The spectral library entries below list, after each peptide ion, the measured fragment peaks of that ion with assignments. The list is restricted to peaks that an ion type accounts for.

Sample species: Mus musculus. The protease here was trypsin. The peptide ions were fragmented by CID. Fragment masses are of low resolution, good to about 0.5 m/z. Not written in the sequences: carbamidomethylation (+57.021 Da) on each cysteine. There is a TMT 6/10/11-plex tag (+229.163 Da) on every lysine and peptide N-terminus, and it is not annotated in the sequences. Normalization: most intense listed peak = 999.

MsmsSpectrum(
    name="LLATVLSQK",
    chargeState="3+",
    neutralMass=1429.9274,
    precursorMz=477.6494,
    masses=[252.7, 296.2, 352.8, 355.3, 364.3, 376.3, 377.3, 420.9, 455.4, 464.4, 471.7, 504.3, 505.2, 519.4, 528.4, 573.2, 574.2, 591.2, 592.2, 628.3, 704.3, 705.2, 727.2, 728.3, 840.4, 841.4, 927.4],
    heights=[49, 253, 173, 83, 151, 406, 58, 809, 139, 644, 999, 266, 45, 79, 117, 24, 41, 330, 49, 25, 23, 11, 258, 78, 134, 58, 23],
    assignment=["y(2)^2+", "y(3)^2+", "y(4)^2+", "b(5)-18^2+", "b(5)^2+", "y(1)", "y(1) M+1", "b(6)^2+", "b(7)-18^2+", "b(7)^2+", "precursor-18^3+", "y(2)", "y(2) M+1", "b(8)-18^2+", "b(8)^2+", "y(3)-18", "y(3)-17", "y(3)", "y(3) M+1", "b(4)", "y(4)", "y(4) M+1", "b(5)", "b(5) M+1", "b(6)", "b(6) M+1", "b(7)"]
)
How sure: 99%

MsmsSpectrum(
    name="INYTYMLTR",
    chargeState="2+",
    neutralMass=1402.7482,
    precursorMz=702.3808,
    masses=[315.2, 343.3, 457.1, 592.1, 603.3, 620.2, 693.5, 721.3, 767.2, 784.2, 884.3, 947.2, 1015.3, 1061.3, 1062.4, 1128.5, 1229.7],
    heights=[101, 232, 113, 77, 141, 111, 999, 152, 130, 155, 223, 81, 424, 525, 112, 174, 274],
    assignment=["a(1)", "b(1)", "b(2)", "a(3)", "b(3)-17", "b(3)", "precursor-18^2+", "b(4)", "y(6)-17", "y(6)", "b(5)", "y(7)", "b(6)", "y(8)", "y(8) M+1", "b(7)", "b(8)"]
)
How sure: 99%

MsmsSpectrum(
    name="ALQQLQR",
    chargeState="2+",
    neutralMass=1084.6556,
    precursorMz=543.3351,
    masses=[175.1, 286.1, 301.2, 303.2, 386.3, 414.2, 415.1, 416.3, 514.5, 525.2, 534.7, 652.3, 670.3, 671.3, 672.3, 673.2, 766.4, 783.5, 785.4, 911.4],
    heights=[195, 138, 338, 73, 59, 459, 69, 75, 511, 116, 999, 39, 719, 51, 231, 32, 44, 734, 439, 766],
    assignment=["y(1)", "y(2)-17", "b(1)", "y(2)", "a(2)", "b(2)", "b(2) M+1", "y(3)", "a(3)", "b(3)-17", "precursor-18^2+", "b(4)-18", "b(4)", "b(4) M+1", "y(5)", "y(5) M+1", "b(5)-17", "b(5)", "y(6)", "b(6)"]
)
How sure: 90%

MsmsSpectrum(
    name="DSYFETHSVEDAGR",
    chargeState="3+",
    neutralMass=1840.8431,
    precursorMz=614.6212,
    masses=[303.2, 486.2, 547.1, 548.1, 555.3, 598.9, 608.8, 646.2, 647.3, 733.2, 734.2, 770.2, 870.2, 871.3, 872.2, 972.3],
    heights=[205, 205, 192, 78, 217, 297, 999, 166, 45, 294, 98, 306, 54, 194, 83, 165],
    assignment=["y(3)", "y(9)^2+", "y(5)", "y(5) M+1", "b(7)^2+", "b(8)^2+", "precursor-18^3+", "y(6)", "y(6) M+1", "y(7)", "y(7) M+1", "b(11)^2+", "y(8)", "b(5)", "b(5) M+1", "b(6)"]
)
How sure: 99%